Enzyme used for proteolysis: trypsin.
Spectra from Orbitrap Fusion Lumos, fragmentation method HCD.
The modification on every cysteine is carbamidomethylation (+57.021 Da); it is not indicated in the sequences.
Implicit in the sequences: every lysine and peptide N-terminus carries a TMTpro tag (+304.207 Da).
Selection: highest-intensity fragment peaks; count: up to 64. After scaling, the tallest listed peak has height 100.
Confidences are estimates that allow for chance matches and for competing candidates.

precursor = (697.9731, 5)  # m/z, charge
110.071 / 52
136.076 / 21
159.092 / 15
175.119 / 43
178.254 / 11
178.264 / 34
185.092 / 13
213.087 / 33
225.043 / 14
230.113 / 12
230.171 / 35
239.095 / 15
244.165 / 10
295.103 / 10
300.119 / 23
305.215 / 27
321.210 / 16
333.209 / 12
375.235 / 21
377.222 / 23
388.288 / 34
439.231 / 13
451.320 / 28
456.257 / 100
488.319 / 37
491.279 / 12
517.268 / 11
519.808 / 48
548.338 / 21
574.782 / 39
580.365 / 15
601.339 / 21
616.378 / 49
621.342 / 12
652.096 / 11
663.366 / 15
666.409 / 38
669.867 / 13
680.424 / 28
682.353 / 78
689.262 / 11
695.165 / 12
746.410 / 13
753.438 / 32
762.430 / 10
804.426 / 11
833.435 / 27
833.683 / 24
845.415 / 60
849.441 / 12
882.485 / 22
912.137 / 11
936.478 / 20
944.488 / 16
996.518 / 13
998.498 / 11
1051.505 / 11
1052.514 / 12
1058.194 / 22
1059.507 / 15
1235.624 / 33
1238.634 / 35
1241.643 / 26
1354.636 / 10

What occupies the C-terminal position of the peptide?
Arginine, written R.

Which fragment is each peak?
110.071 imm. H, 136.076 imm. Y, 175.119 y1, 305.215 tag ion, 375.235 y3, 377.222 y6^2, 488.319 y4, 491.279 b2, 519.808 b4^2, 601.339 b5^2, 616.378 y5, 663.366 internal-DKD, 669.867 b6^2, 753.438 y6, 882.485 y7, 996.518 y8, 1354.636 y11

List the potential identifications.
ADKDYHFKVDNDENEHQLSLR (99%)

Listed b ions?
b2, b4, b5 and b6.

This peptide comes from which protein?
Nucleophosmin (Npm1, Q61937), residues 25 to 45.